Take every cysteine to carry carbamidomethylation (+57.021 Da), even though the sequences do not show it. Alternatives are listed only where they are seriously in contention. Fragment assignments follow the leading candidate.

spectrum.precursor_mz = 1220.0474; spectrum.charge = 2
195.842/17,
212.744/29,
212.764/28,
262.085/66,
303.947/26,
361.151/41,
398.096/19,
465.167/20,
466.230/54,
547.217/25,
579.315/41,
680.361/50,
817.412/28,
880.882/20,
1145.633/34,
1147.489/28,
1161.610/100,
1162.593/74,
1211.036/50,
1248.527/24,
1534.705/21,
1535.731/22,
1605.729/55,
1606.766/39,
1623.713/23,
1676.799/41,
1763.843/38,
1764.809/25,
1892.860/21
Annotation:
* 466.23 = y(4)
* 579.32 = y(5) +L
* 680.36 = y(6) +T
* 817.41 = y(7) +H
* 1145.63 = y(10) +KSL
* 1534.71 = y(13) +NCD
* 1676.80 = y(15) +AA
* 1763.84 = y(16) +S
* 1892.86 = y(17) +E
* 262.09 = b(2) +TC
* 361.15 = b(3) +V
* 547.22 = b(5) +AD
* 1211.04 = p-18^2+
ID: TCVADESAANCDKSLHTLFGDK
Reliability: 0.99
Molecular formula: C100H159N29O38S2
Calculated mass: 2438.0842 Da
Precursor mass error: -1.6 ppm
Matched intensity: 48%
From protein: Albumin (Alb, P07724)
Protein positions: 76-97
Taxon: Mus musculus
Measured neutral mass: 2438.080 Da
Residues the ladder does not order: T1-C2, A4-D5, N10-D12, K13-L15, F19-K22

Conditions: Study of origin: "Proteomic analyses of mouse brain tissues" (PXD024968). Derived from Mus musculus. Digestion protease: trypsin. Instrument: Q Exactive HF; fragmentation: HCD.